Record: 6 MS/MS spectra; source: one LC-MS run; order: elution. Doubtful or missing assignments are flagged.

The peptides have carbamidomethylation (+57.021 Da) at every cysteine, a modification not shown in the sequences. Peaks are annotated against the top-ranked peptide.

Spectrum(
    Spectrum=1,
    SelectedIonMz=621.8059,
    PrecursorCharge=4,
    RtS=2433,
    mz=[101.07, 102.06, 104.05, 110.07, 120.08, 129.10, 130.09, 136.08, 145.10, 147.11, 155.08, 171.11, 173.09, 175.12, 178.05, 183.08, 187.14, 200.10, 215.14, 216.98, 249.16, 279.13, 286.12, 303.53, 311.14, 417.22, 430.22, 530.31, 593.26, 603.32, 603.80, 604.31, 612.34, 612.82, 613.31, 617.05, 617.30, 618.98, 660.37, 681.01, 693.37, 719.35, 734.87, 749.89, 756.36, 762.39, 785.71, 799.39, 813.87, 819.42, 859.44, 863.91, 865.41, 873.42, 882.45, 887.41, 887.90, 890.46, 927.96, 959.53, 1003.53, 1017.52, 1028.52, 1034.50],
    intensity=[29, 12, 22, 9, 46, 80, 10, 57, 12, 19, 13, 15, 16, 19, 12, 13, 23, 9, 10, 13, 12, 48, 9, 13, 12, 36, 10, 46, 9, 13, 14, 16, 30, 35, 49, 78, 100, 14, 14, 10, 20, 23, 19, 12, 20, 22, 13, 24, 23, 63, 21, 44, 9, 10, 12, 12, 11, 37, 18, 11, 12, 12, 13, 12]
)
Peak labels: 175.12 (y(1) +R) | 417.22 (y(3) +NQ) | 530.31 (y(4) +I) | 693.37 (y(5) +Y) | 734.87 (y(12)++) | 799.39 (y(13)++ +E) | 863.91 (y(14)++ +E) | 927.96 (y(15)++ +K) | 618.98 (y(15)+++) | 681.01 (y(17)+++ +SV) | 719.35 (y(18)+++ +D) | 785.71 (y(20)+++ +AQ) | 200.10 (b(2) +QA) | 183.08 (b(2)-NH3) | 311.14 (b(3)-NH3) | 813.87 (b(15)-NH3++) | 887.41 (b(16)-NH3++) | 101.07 (a(1)) | 617.05 (precursor-H2O++++) | 617.30 (precursor-NH3++++) | 102.06 (imm E) | 120.08 (imm F) | 136.08 (imm Y)
First choice: QAQDSVKEEAERSGQFYINQR via the M+1 peak
Est. probability: 95%
Bonds covered: 12 of 20
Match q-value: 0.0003
Source protein: Small ribosomal subunit protein uS2 (rpsB, A0ABT6THJ5)
Protein positions: 75-95

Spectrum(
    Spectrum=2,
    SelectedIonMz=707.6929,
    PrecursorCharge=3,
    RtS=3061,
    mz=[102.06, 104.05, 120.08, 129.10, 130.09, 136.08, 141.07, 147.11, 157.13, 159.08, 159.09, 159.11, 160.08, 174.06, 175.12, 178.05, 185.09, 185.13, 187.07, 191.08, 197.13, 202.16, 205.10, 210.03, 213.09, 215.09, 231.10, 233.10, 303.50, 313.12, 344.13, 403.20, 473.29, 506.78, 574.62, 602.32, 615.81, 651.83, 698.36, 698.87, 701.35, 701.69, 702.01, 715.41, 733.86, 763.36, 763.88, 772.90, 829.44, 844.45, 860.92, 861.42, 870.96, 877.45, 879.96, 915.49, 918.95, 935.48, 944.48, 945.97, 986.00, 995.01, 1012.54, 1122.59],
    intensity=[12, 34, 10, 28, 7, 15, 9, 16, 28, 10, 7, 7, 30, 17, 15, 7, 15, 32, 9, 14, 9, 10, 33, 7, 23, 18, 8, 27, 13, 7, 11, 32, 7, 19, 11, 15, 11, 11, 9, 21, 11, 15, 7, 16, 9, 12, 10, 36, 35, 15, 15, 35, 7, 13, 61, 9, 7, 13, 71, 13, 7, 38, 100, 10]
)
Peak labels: 175.12 (y(1) +R) | 877.45 (y(8)) | 651.83 (y(12)++) | 772.90 (y(14)++ +EL) | 829.44 (y(15)++ +L) | 879.96 (y(16)++ +T) | 944.48 (y(17)++ +E) | 995.01 (y(18)++ +T) | 233.10 (b(2) +MT) | 870.96 (y(16)-H2O++) | 935.48 (y(17)-H2O++) | 986.00 (y(18)-H2O++) | 215.09 (b(2)-H2O) | 344.13 (b(3)-H2O) | 205.10 (a(2)) | 102.06 (imm E) | 104.05 (imm M) | 159.09 (imm W)
First choice: MTETLELRGPDASGTWLSR via the M+1 peak
Est. probability: 99%
Bonds covered: 8 of 18
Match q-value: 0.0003
Source protein: asparagine synthase (glutamine-hydrolyzing) (asnB, A0ABT6TDB6)
Protein positions: 24-42

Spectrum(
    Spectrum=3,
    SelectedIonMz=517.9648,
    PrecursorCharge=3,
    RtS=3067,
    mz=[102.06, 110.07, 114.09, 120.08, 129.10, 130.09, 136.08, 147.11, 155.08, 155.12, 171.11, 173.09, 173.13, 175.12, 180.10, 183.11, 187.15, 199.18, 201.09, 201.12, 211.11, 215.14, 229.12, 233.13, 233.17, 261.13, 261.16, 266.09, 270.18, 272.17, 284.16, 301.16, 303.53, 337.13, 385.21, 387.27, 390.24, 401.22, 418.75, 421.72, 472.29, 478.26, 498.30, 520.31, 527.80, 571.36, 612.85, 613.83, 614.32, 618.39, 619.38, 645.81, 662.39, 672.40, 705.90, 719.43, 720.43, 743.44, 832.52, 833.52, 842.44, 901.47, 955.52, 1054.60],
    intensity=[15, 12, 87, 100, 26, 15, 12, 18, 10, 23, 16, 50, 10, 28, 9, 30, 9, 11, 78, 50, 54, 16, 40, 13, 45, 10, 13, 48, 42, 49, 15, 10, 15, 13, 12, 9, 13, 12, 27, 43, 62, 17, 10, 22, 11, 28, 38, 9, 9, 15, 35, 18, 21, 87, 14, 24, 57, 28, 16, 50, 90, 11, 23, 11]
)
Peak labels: 175.12 (y(1) +R) | 272.17 (y(2) +P) | 401.22 (y(3) +E) | 842.44 (y(7)) | 421.72 (y(7)++) | 955.52 (y(8) +L) | 478.26 (y(8)++) | 527.80 (y(9)++ +V) | 612.85 (y(11)++ +GI) | 662.39 (y(12)++ +V) | 705.90 (y(13)++ +S) | 229.12 (b(2) +(+42.01)-VS) | 385.21 (b(4) +VG) | 498.30 (b(5) +I) | 211.11 (b(2)-H2O) | 114.09 (a(1)) | 201.12 (a(2)) | 270.18 (internal VGI) | 102.06 (imm E)
First choice: (+42.01)-VSVGIVLPTKDEPR
Est. probability: 85%
Bonds covered: 10 of 13
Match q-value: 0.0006
Source protein: Sugar ABC transporter substrate-binding protein (chvE, A0ABT6TLF7)
Protein positions: 33-46

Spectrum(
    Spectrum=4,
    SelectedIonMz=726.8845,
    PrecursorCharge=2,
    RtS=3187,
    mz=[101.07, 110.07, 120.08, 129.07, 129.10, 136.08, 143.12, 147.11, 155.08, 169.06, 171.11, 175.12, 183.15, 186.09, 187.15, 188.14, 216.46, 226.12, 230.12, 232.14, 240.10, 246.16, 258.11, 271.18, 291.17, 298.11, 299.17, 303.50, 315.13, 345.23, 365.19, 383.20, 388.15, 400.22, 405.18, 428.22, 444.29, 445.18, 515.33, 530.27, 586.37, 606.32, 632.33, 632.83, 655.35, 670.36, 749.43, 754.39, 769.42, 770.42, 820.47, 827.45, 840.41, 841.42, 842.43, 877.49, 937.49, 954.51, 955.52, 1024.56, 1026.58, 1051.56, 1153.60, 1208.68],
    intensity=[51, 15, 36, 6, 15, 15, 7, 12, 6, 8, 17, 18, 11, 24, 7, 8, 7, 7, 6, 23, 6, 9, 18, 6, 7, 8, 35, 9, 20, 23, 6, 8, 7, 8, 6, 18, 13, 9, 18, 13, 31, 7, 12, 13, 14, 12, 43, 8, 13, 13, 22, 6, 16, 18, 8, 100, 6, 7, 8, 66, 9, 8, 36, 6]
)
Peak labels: 175.12 (y(1) +R) | 232.14 (y(2) +G) | 345.23 (y(3) +L) | 444.29 (y(4) +V) | 515.33 (y(5) +A) | 586.37 (y(6) +A) | 749.43 (y(7) +Y) | 820.47 (y(8) +A) | 877.49 (y(9) +G) | 1024.56 (y(10) +F) | 1153.60 (y(11) +E) | 171.11 (b(2) +LG) | 299.17 (b(3) +Q) | 428.22 (b(4) +E) | 632.33 (y(12)-H2O++) | 143.12 (a(2)) | 271.18 (a(3)) | 129.07 (internal GA) | 186.09 (internal GQ) | 230.12 (internal QE-CO) | 240.10 (internal QE-H2O) | 258.11 (internal QE) | 315.13 (internal GQE) | 405.18 (internal QEF) | 101.07 (imm Q) | 120.08 (imm F) | 136.08 (imm Y) | 632.83 (y(12)-H2O++ 13C)
First choice: LGQEFGAYAAVLGR via the M+1 peak
Est. probability: 90%
Bonds covered: 12 of 13
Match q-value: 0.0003
Source protein: Aspartate ammonia-lyase (aspA, A0ABT6TGX1)
Protein positions: 195-208

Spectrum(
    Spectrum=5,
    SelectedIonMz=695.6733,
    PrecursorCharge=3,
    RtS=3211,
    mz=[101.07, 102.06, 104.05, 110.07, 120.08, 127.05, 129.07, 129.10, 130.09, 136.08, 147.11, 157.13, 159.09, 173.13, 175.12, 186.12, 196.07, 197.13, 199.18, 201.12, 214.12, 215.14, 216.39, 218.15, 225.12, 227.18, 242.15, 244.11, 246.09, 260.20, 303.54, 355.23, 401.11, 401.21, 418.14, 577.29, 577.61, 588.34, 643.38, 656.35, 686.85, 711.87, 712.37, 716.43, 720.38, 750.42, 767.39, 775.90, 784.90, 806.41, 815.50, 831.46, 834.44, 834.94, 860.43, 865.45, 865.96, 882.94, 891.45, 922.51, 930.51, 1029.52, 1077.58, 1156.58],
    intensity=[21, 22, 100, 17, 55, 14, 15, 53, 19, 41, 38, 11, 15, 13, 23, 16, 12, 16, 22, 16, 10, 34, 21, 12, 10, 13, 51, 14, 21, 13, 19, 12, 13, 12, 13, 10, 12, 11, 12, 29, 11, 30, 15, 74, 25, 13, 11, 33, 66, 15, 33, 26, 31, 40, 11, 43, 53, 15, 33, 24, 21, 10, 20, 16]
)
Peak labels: 147.11 (y(1) +K) | 218.15 (y(2) +A) | 588.34 (y(5) +LEQ) | 716.43 (y(6) +K) | 831.46 (y(7) +D) | 930.51 (y(8) +V) | 1077.58 (y(9) +F) | 784.90 (y(13)++) | 834.44 (y(14)++ +V) | 891.45 (y(15)++ +N) | 418.14 (b(4)) | 129.10 (y(1)-H2O) | 130.09 (y(1)-NH3) | 201.12 (y(2)-NH3) | 775.90 (y(13)-H2O++) | 882.94 (y(15)-NH3++) | 401.11 (b(4)-NH3) | 101.07 (imm Q) | 102.06 (imm E) | 104.05 (imm M) | 120.08 (imm F) | 834.94 (y(14)++ 13C)
First choice: GDMNVSQ(+0.98)QFFVDKLEQAK
Est. probability: 50%
Alternative assignments: GDMNVSQQ(+0.98)FFVDKLEQAK 45%
The peaks do not settle the modification site.
Source protein: Uncharacterized protein (KB449_08275, A0ABT6TDW8)
Protein positions: 2-19

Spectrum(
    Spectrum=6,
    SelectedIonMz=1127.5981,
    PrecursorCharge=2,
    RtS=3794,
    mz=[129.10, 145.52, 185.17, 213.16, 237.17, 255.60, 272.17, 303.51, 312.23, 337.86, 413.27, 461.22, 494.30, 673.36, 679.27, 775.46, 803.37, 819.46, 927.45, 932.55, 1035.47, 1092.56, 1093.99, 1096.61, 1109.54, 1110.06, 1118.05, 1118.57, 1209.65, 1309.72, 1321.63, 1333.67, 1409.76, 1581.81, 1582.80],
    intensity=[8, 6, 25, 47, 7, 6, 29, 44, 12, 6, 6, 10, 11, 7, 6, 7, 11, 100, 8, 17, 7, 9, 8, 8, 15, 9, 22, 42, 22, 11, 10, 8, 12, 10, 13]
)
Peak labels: 494.30 (y(4)) | 819.46 (y(7) +PLD) | 932.55 (y(8) +L) | 1209.65 (y(10) +NY) | 1409.76 (y(12) +TV) | 1581.81 (y(14) +GD) | 213.16 (b(2) +VI) | 312.23 (b(3) +V) | 413.27 (b(4) +T) | 1321.63 (b(13)) | 129.10 (y(1)-H2O) | 927.45 (b(10)-H2O) | 185.17 (a(2)) | 1118.57 (precursor-NH3++) | 673.36 (internal PLDSFL)
First choice: VIVTDGSGDTVNYLPLDSFLK via the M+1 peak
Est. probability: 90%
Bonds covered: 9 of 20
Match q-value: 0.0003
Source protein: Protein HflK (hflK, A0ABT6TRF5)
Protein positions: 304-324

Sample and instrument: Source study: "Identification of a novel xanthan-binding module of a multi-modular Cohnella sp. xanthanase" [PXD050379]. The analysed material came from Cohnella sp. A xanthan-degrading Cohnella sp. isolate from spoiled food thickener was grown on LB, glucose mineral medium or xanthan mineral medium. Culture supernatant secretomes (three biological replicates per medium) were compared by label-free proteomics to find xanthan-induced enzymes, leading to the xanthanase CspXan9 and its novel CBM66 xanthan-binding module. The sample: strain: 56 VKM B-36720; genome: JAZDQE000000000; material: culture supernatant (secretome); extract: in-gel tryptic digest. Enzyme: trypsin. Acquisition details: instrument Q Exactive HF, fragmentation HCD.